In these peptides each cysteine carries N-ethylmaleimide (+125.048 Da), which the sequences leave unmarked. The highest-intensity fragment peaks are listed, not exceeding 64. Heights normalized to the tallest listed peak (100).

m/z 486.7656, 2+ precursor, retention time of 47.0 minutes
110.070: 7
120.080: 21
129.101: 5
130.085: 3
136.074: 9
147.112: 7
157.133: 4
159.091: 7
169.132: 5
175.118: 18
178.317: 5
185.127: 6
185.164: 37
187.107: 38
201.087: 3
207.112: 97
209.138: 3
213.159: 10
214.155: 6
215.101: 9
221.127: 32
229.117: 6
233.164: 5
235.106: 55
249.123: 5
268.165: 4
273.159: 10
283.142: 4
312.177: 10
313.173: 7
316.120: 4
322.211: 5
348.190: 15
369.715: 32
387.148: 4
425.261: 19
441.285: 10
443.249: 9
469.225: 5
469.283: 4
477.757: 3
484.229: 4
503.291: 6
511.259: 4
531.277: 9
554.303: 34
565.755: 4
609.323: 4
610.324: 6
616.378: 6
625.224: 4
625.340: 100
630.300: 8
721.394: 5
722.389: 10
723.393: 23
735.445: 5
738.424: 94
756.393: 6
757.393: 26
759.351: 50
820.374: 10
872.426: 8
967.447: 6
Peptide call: SFLAELHR
Confidence: 0.99
Molecular formula: C44H69N13O12; Calculated monoisotopic mass: 971.5189 Da; Mass error: -2.3 ppm; Share of listed intensity explained: 55%; Cleavages seen: 7 of 7; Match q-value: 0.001; Measured neutral mass: 971.517 Da; Termini: one end was not made by the enzyme
Fragment ions: 110.070: immonium H, 120.080: immonium F, 157.133: LA-CO internal, 175.118: y1, 185.127: LA internal, 201.087: AE internal, 207.112: a2, 235.106: b2, 312.177: y2, 313.173: y5++, 348.190: b3, 369.715: y6++, 425.261: y3, 443.249: y7++, 477.757: prec-H2O++, 554.303: y4, 625.340: y5, 721.394: y6-NH3, 738.424: y6

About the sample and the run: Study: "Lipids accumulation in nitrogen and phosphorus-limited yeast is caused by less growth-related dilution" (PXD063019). Species listed for the study: Yarrowia lipolytica and Rhodotorula toruloides. Conditions of this sample: strain: IFO0880; material: cells; method: label-free data-dependent acquisition, Orbitrap Fusion Lumos. Protein digestion was performed with trypsin. The fragments were produced by HCD.